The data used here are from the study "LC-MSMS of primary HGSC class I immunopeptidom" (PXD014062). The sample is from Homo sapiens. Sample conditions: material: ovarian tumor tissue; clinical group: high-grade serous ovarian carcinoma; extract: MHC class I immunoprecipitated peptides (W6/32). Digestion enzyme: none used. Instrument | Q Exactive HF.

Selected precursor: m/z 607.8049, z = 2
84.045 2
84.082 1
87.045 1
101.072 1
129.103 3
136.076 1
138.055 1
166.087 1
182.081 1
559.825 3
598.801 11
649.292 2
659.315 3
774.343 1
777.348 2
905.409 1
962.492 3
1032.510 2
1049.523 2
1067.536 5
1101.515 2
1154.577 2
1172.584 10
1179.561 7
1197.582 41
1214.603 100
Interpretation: RQRDYSRSF
Probability: 90%
Lower-ranked matches: none
PTMs: none
Chemical formula: C51H79N19O16
Mass error: +0.0 ppm
Share of listed intensity explained: 60%
Cleavages seen: 4 of 8
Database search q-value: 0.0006
Taxon: Homo sapiens
Observed mass: 1213.595 Da
Order not fixed by the main ion series: R1-R3, Y5-R7
Annotated peaks: 84.045 = imm Q-NH3, 101.072 = imm Q, 136.076 = imm Y, 166.087 = y1, 598.801 = parent-H2O^2, 659.315 = y5, 774.343 = y6, 962.492 = b7, 1049.523 = b8, 1214.603 = parent